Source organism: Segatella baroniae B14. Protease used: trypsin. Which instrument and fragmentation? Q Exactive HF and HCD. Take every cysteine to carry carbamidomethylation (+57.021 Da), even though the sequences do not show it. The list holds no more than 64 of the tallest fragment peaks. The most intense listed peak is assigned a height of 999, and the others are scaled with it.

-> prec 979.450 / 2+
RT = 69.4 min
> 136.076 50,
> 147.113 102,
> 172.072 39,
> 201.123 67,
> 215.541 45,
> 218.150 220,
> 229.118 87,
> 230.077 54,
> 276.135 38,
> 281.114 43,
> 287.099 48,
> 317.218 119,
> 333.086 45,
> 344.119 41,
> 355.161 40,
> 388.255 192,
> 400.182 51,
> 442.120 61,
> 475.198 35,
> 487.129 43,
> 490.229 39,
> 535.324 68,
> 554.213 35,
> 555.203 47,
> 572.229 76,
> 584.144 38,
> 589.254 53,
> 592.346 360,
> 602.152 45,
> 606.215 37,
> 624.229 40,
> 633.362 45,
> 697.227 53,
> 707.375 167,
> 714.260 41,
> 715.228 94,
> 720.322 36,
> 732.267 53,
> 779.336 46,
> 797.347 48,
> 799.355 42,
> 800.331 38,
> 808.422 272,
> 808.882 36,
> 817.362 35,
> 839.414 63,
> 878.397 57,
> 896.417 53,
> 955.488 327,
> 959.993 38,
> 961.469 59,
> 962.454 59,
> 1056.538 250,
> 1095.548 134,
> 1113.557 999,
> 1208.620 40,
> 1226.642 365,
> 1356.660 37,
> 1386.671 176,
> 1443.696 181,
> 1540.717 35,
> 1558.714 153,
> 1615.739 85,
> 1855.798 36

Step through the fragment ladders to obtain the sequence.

A precursor at m/z 979.450 with charge 2+ means a neutral mass of 1956.885 Da.

The y-ion series, read from the C-terminus, with a start of 19.018 (water plus a proton):
y1 147.113: +128.095 = K
y2 218.150: +71.037 = A
y3 317.218: +99.068 = V
y4 388.255: +71.037 = A
y5 535.324: +147.069 = F
y6 592.346: +57.022 = G
y7 707.375: +115.029 = D
y8 808.422: +101.047 = T
y9 955.488: +147.066 = F
y10 1056.538: +101.050 = T
y11 1113.557: +57.019 = G
y12 1226.642: +113.085 = L/I
y13 1386.671: +160.029 = C(+57.02)
y14 1443.696: +57.025 = G
y15 1558.714: +115.018 = D
y16 1615.739: +57.025 = G
Mass difference, last y ion to MH+: 342.15 = unidentified residues

Starting from a proton (1.007), the b series reads from the N-terminus:
b2 229.118: +228.111 = a gap that may be D + L/I, or E + V, or M + P (this step gives no order)
b4 400.182: +171.064 = a gap that may be G + N (this step gives no order)
b6 572.229: +172.047 = a gap that may be D + G (this step gives no order)
b7 732.267: +160.038 = C(+57.02)

Between the cleavages of b 229.118 and y 1615.739, by the precursor mass: 114.04 = N

What the steps support is [228.111 Da]NGDGCLGTFTDGFAVAK; they leave the rest open. I and L are not distinguished.

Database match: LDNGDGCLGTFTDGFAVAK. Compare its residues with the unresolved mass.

228.111 Da is LD, whose residues add up to 228.111.
The whole peptide comes to 1956.889 Da, against 1956.885 measured.

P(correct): 0.99
Annotation:
147.113	y1
172.072	int(NG)
201.123	a2
218.150	y2
229.118	b2
230.077	int(DN)
276.135	int(GFA)
287.099	int(DNG)
317.218	y3
333.086	int(DGC)
344.119	int(NGDG)
388.255	y4
400.182	b4
535.324	y5
555.203	b6-NH3
572.229	b6
592.346	y6
707.375	y7
715.228	b7-NH3
732.267	b7
808.422	y8
955.488	y9
1056.538	y10
1095.548	y11-H2O
1113.557	y11
1208.620	y12-H2O
1226.642	y12
1386.671	y13
1443.696	y14
1540.717	y15-H2O
1558.714	y15
1615.739	y16